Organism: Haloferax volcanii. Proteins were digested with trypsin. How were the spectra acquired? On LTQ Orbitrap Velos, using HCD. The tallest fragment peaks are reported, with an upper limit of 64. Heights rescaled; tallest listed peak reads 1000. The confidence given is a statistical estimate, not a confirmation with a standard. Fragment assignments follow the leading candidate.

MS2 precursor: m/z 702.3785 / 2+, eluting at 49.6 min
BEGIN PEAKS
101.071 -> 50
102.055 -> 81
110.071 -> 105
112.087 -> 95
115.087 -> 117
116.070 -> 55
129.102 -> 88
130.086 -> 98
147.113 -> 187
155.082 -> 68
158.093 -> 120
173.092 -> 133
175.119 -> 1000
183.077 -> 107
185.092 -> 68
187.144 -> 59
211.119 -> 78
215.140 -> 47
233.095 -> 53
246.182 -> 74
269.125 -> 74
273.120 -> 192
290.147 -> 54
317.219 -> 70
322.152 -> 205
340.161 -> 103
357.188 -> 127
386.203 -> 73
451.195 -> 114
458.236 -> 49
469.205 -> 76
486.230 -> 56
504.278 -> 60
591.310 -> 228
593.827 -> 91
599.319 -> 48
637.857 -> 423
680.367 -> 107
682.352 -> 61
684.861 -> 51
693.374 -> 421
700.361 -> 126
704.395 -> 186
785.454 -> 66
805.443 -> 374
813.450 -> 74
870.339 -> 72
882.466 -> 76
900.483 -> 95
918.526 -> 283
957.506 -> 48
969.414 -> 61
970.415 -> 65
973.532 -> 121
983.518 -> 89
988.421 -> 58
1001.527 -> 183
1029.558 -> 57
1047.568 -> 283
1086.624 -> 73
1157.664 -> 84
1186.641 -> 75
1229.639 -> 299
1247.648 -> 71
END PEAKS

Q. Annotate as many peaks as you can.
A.
175.119 → y1
290.147 → y2
504.278 → y4
591.310 → y5
704.395 → y6
805.443 → y7
918.526 → y8
1047.568 → y9
637.857 → y11^2+
357.188 → b3
486.230 → b4
599.319 → b5
700.361 → b6
813.450 → b7
900.483 → b8
1001.527 → b9
1229.639 → b11
158.093 → y1-NH3
273.120 → y2-NH3
386.203 → y3-NH3
1029.558 → y9-H2O
1186.641 → y10-NH3
593.827 → y10-NH3^2+
183.077 → b2-H2O
340.161 → b3-NH3
469.205 → b4-NH3
682.352 → b6-H2O
882.466 → b8-H2O
983.518 → b9-H2O
102.055 → a1
173.092 → a2
458.236 → a4
785.454 → a7
973.532 → a9
693.374 → precursor-H2O^2+
187.144 → int. LT-CO
215.140 → int. LT
112.087 → Imm-R-NH3

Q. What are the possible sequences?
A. EARELTLSTIDR, probability 0.99

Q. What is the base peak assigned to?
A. m/z: 175.119 | Ion: y1 | Description: the last residue (R), charge 1+